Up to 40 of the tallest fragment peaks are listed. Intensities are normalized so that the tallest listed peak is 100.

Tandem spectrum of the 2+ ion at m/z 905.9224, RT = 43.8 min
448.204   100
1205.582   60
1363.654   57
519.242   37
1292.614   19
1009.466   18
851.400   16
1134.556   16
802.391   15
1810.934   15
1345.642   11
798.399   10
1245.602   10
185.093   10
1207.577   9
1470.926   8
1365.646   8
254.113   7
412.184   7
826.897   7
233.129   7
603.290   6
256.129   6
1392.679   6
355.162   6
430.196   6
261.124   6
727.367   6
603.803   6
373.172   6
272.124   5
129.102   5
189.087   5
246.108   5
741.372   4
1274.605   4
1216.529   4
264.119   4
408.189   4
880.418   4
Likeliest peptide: SAPYFGKEEPSVAPSSTG, very high, 99%
Mods: none; Error: -6.5 ppm; Share of listed intensity explained: 66%; Cleavages seen: 9 of 17; Source protein: NADH dehydrogenase [ubiquinone] 1 alpha subcomplex assembly factor 2 (NDUFAF2, Q8N183)
Annotation:
internal PS 185.093
internal ST 189.087
internal PY-CO 233.129
y3-H2O 246.108
internal PSS-H2O 254.113
b3 256.129
internal PY 261.124
y3 264.119
internal PSS 272.124
internal PSST 373.172
internal PYF 408.189
y5-H2O 430.196
y5 448.204
y6 519.242
y9 802.391
y16²⁺ 826.897
b8 880.418
b9 1009.466
y13 1245.602
b12-H2O 1274.605
b12 1292.614
b13-H2O 1345.642
b13 1363.654
y14 1392.679

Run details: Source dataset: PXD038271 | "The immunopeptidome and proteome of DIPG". In terms of species, the sample is from Homo sapiens. Sample details: strain: SU-DIPG35; material: cultured cells; health: diffuse intrinsic pontine glioma; medium: tumor stem medium; extract: HLA-A2 peptide pull-down (BB7.2); method: Q Exactive Plus, nanoLC-MS/MS DDA. The samples were not digested with a protease.